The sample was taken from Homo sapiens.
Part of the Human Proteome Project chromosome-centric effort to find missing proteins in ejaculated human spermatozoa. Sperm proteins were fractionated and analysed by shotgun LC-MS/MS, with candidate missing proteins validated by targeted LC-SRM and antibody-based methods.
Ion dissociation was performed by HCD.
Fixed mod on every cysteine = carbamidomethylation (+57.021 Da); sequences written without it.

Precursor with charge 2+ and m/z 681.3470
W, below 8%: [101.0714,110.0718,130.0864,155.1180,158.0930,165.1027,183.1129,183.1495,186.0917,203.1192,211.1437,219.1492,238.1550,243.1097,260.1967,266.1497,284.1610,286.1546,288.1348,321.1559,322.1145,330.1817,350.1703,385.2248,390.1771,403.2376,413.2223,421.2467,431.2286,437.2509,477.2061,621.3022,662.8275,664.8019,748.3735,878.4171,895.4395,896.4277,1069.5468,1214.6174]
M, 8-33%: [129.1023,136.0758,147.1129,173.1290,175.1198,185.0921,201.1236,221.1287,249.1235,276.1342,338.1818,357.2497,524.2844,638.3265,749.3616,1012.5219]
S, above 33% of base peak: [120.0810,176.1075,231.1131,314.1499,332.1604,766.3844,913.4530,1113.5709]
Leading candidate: FTTVFQNSVYR [near certain, 99%]
Theoretical neutral mass: 1360.6776 Da
Mass error: +1.4 ppm
Intensity explained: 74%
Cleavages seen: 10 of 10
Taxon: Homo sapiens
Observed mass: 1360.679 Da
Assignments: 101.0714 -> immonium Q; 120.0810 -> immonium F; 136.0758 -> immonium Y; 158.0930 -> y1-NH3; 173.1290 -> internal TV-CO; 175.1198 -> y1; 183.1129 -> internal TV-H2O; 201.1236 -> internal TV; 221.1287 -> a2; 231.1131 -> b2-H2O; 243.1097 -> internal QN; 249.1235 -> b2; 276.1342 -> internal FQ; 321.1559 -> y2-NH3; 332.1604 -> b3-H2O; 338.1818 -> y2; 350.1703 -> b3; 390.1771 -> internal FQN; 431.2286 -> b4-H2O; 437.2509 -> y3; 477.2061 -> internal FQNS; 524.2844 -> y4; 621.3022 -> y5-NH3; 638.3265 -> y5; 748.3735 -> y6-H2O; 749.3616 -> y6-NH3; 766.3844 -> y6; 895.4395 -> y7-H2O; 896.4277 -> y7-NH3; 913.4530 -> y7; 1012.5219 -> y8; 1113.5709 -> y9; 1214.6174 -> y10